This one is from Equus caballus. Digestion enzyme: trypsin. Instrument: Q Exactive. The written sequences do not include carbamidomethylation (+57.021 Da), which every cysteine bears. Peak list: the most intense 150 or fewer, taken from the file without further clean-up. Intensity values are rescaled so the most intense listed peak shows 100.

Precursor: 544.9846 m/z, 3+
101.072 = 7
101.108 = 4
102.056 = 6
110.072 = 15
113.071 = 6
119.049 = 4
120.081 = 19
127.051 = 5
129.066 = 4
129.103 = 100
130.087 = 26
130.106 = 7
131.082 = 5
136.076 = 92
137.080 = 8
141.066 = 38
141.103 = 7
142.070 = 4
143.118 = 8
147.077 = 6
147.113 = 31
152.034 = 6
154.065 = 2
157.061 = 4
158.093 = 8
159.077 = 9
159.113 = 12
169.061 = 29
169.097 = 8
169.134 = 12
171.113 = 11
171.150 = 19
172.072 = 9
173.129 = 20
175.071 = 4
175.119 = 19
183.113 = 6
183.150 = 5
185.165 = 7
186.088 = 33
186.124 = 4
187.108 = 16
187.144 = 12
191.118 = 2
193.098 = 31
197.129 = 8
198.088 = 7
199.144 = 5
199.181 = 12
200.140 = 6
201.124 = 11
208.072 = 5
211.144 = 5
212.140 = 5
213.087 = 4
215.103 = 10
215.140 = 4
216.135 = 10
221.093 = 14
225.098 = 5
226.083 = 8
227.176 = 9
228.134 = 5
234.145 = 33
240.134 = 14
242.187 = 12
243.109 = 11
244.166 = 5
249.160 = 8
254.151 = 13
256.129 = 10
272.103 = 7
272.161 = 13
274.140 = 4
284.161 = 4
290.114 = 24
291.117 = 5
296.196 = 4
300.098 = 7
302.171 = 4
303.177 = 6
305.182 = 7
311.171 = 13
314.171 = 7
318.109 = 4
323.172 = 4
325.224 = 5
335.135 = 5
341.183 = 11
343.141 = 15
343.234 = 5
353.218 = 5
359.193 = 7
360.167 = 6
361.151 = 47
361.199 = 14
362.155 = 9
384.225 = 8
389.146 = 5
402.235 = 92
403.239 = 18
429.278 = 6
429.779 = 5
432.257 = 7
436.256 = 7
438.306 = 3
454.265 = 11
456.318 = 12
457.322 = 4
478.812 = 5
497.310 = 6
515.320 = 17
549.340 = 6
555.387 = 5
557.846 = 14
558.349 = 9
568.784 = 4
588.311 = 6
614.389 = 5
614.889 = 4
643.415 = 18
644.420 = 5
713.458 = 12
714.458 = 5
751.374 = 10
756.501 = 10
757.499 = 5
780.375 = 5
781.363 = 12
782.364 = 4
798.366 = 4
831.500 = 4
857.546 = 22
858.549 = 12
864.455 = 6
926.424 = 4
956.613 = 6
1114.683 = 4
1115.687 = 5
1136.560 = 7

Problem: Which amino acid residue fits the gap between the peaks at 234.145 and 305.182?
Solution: The separation is 71.037, consistent with alanine (A) at residue mass 71.037.

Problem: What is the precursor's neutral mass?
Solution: Applying (m/z − 1.00728) × 3 yields 1631.932 Da.

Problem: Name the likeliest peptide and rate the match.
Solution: {"ANGYLGTVTIKIPASK": "99%"}

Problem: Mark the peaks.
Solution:
* 129.103 = y1-H2O
* 136.076 = immonium Y
* 402.235 = y4
* 186.088 = b2
* 234.145 = y2
* 147.113 = y1
* 169.061 = b2-NH3
* 130.087 = y1-NH3
* 857.546 = y8
* 403.239 = y4 iso1
* 643.415 = y6
* 515.320 = y5
* 557.846 = y11^2+
* 254.151 = internal-LGT-H2O
* 272.161 = internal-LGT
* 456.318 = internal-TIKI
* 858.549 = y8 iso1
* 243.109 = b3
* 216.135 = y2-H2O
* 756.501 = y7
* 256.129 = internal-PAS
* 558.349 = y11^2+ iso1
* 249.160 = y5-H2O^2+
* 384.225 = y4-H2O
* 137.080 = immonium Y iso1
* 226.083 = b3-NH3
* 158.093 = a2
* 130.106 = y1-H2O iso1
* 305.182 = y3
* 359.193 = internal-GTVT
* 956.613 = y9
* 497.310 = y5-H2O
* 429.278 = y8^2+
* 343.234 = internal-TIK
* 335.135 = internal-NGY
* 429.779 = y8^2+ iso1
* 757.499 = y7 iso1
* 389.146 = b4-NH3
* 614.389 = y12^2+
* 325.224 = internal-TIK-H2O
* 1115.687 = y11 iso1
* 478.812 = y9^2+
* 644.420 = y6 iso1
* 225.098 = b3-H2O
* 101.108 = immonium K
* 284.161 = internal-TVT-H2O
* 614.889 = y12^2+ iso1
* 457.322 = internal-TIKI iso1
* 1114.683 = y11
* 302.171 = internal-TVT